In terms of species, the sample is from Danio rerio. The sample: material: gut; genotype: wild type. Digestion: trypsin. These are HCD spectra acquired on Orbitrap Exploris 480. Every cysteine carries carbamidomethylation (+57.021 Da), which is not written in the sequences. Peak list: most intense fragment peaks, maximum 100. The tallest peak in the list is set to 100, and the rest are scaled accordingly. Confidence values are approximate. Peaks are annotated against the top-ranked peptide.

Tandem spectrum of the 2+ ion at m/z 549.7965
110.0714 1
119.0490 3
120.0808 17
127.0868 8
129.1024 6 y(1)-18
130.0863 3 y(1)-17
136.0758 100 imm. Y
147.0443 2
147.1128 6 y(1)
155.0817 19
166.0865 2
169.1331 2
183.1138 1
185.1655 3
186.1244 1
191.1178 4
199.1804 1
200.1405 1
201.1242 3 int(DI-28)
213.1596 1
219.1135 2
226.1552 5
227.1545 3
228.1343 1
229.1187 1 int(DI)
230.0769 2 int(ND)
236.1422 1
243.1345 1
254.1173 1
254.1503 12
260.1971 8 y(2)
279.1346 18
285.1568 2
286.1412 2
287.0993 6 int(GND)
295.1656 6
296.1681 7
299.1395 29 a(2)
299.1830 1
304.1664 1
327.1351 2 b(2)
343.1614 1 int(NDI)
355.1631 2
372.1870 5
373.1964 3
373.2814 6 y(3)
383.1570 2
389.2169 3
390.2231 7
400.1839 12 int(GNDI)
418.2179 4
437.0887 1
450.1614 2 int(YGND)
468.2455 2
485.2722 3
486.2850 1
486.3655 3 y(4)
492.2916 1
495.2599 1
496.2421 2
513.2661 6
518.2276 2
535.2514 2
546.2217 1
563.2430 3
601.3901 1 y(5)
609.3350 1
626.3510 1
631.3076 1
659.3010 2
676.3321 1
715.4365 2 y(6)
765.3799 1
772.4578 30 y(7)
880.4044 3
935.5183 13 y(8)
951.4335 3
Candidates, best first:
  YYGNDIILK [0.99]
Modifications: none
Chemical formula: C52H79N11O15
Theoretical neutral mass: 1097.5757 Da
Precursor mass error: +2.5 ppm
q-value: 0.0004